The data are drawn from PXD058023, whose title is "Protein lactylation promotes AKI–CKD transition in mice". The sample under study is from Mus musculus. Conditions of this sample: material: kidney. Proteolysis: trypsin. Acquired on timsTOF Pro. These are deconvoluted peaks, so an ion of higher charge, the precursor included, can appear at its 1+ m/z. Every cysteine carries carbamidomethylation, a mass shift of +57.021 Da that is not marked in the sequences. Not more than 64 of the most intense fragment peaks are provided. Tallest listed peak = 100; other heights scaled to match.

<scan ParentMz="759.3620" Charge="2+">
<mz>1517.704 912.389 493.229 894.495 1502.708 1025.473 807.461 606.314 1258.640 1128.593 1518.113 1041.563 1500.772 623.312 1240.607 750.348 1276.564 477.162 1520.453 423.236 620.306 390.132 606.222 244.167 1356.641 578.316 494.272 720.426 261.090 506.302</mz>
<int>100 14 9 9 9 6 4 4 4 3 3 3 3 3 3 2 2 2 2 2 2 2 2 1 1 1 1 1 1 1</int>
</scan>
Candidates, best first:
1) MEESFSSK(+86.04)YVPK 0.90
PTMs: hydroxyisobutyrylation on K8; Share of listed intensity explained: 16%; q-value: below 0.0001; Source protein: Lamina-associated polypeptide 2, isoforms beta/delta/epsilon/gamma (Tmpo, Q61029); Location: 381-392
Ions assigned: [(244.167, "y(2)+"), (506.302, "y(4)+"), (720.426, "y(5)+"), (807.461, "y(6)+"), (894.495, "y(7)+"), (1041.563, "y(8)+"), (1128.593, "y(9)+"), (261.090, "b(2)+"), (390.132, "b(3)+"), (477.162, "b(4)+"), (1240.607, "y(10)-NH3+"), (606.222, "b(5)-H2O+")]